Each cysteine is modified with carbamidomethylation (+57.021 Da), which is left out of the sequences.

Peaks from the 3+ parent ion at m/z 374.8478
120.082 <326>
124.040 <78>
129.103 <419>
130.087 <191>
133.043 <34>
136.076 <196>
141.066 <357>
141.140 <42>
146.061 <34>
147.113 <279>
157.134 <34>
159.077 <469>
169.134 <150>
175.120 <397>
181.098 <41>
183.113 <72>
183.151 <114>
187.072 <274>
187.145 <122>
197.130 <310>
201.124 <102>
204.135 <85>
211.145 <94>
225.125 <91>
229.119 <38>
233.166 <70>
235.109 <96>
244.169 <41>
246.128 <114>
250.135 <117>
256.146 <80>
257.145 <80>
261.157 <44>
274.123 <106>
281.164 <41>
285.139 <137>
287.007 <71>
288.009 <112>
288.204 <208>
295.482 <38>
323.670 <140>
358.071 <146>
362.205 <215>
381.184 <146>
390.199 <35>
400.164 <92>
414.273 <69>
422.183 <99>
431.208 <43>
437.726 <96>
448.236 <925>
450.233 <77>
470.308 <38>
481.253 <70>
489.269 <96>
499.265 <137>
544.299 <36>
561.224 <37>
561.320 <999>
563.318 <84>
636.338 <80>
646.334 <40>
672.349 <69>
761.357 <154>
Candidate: M(ox)TLDFHTNK
Reliability: 99%
Modified residues: oxidation on M1
Calculated mass: 1121.5175 Da
Mass error: +3.6 ppm
Matched intensity: 26%
Bonds covered: 7 of 8
Order not shown by the fragments: M1-T2
What each peak is: 120.082 -> imm. F, 129.103 -> y1-18, 130.087 -> y1-17, 147.113 -> y1, 250.135 -> y4(2+), 261.157 -> y2, 323.670 -> y5(2+), 362.205 -> y3, 381.184 -> y6(2+), 400.164 -> int. DFH, 437.726 -> y7(2+), 481.253 -> y4-18, 499.265 -> y4, 646.334 -> y5, 761.357 -> y6

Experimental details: The material is from Arabidopsis thaliana. Conditions of this sample: strain: Col-0; genotype: wild type; material: seedlings (cotyledons); treatment: none (no lincomycin); time: 6 days after sowing; extract: soluble protein fraction. Digest: trypsin. MS used: Q Exactive.